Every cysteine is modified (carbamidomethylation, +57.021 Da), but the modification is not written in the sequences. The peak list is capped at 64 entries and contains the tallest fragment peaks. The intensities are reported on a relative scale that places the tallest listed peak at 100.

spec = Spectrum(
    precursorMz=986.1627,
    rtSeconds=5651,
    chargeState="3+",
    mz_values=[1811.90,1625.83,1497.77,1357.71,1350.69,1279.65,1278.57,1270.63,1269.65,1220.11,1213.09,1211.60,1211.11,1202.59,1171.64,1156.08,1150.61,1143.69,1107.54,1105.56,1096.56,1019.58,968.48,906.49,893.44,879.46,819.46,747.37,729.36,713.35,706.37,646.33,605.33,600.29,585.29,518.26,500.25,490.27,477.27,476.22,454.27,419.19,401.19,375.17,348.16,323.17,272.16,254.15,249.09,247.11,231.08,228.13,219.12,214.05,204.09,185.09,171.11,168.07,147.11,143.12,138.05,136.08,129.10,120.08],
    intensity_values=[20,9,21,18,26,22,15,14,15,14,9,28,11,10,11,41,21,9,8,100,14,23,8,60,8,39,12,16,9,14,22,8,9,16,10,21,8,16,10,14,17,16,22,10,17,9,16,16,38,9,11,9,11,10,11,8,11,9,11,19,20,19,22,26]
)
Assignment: GITM[Oxidation]VQTPSTLGEQFAEMISLTQSKDK
Certainty: very high, 99%
Elemental formula: C126H210N32O45S2
Backbone bonds with an ion: 20 of 26
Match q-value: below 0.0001
Source protein: Inter-alpha-trypsin inhibitor heavy chain 2 (itih2, A0A8C4NZU9)
Species: Dicentrarchus labrax
Order not shown by the fragments: G1-I2, P8-L11, S24-D26
Ion assignments: 1105.56 = y20 2+, 906.49 = y8, 1156.08 = y21 2+, 249.09 = int TM[Oxidation], 1211.60 = y22-NH3 2+, 120.08 = immonium F, 1350.69 = y12, 1019.58 = y9, 401.19 = b4-H2O, 129.10 = y1-H2O, 706.37 = y6, 1279.65 = y11, 518.26 = b5, 1150.61 = y10, 1497.77 = y13, 1811.90 = y16, 143.12 = a2, 348.16 = int TM[Oxidation]V, 454.27 = b5-CH4SO, 490.27 = a5, 254.15 = b3-H2O, 272.16 = b3, 419.19 = b4, 747.37 = b7, 1269.65 = y23 2+, 476.22 = int TM[Oxidation]VQ, 1096.56 = y20-H2O 2+, 1220.11 = y22 2+, 819.46 = y7, 147.11 = y1, 171.11 = b2, 231.08 = int TM[Oxidation]-H2O, 1211.11 = y22-H2O 2+, 219.12 = int M[Oxidation]V-CO, 375.17 = int M[Oxidation]VQ, 477.27 = y4, 1202.59 = b12, 585.29 = int PSTLGE, 729.36 = b7-H2O, 1625.83 = y14, 247.11 = int M[Oxidation]V, 605.33 = y5, 228.13 = int VQ, 646.33 = b6, 500.25 = b5-H2O, 185.09 = int PS

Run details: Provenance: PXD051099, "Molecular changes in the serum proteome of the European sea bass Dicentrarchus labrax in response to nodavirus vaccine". The sample analysed here came from Dicentrarchus labrax. Conditions of this sample: material: blood serum. Digested with trypsin. Data were collected on Orbitrap Exploris 480.